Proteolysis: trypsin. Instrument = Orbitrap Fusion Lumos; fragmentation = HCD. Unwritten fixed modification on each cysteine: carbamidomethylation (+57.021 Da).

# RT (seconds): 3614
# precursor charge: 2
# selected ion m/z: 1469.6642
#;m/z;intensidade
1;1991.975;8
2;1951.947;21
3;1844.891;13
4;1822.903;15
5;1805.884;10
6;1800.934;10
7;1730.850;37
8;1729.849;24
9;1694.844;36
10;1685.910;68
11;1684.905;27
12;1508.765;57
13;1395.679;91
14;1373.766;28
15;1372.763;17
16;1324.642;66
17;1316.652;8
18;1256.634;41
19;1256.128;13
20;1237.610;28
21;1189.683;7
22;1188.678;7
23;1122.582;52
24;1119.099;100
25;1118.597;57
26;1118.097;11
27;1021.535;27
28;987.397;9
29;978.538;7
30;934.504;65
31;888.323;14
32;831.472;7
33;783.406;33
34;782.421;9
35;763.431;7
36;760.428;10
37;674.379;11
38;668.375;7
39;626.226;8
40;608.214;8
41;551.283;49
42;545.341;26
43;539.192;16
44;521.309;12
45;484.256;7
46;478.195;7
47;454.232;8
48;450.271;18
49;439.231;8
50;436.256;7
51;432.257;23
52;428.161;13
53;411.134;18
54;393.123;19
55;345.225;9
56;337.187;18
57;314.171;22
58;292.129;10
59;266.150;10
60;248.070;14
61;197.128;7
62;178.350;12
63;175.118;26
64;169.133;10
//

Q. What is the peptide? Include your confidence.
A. CSYQSFDVEQWLASDTSPYELSAVR - 99%

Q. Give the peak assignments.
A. 175.118 is y1, 345.225 is y3, 432.257 is y4, 545.341 is y5, 674.379 is y6, 934.504 is y8, 1021.535 is y9, 1122.582 is y10, 1237.610 is y11, 1324.642 is y12, 1395.679 is y13, 1508.765 is y14, 1694.844 is y15, 1822.903 is y16, 1951.947 is y17, 248.070 is b2, 411.134 is b3, 539.192 is b4, 626.226 is b5, 888.323 is b7, 987.397 is b8, 1805.884 is y16-17, 393.123 is b3-18, 608.214 is b5-18, 292.129 is internal YQ, 478.195 is internal QSFD
Likely co-fragmented peptide: EAPVGFTPPQLDPNTPSPIFAGSTGGLLR [z=2] - 454.232 is b5, 760.428 is y8, 831.472 is y9, 978.538 is y10, 1188.678 is y12, 1372.763 is y14, 1684.905 is y17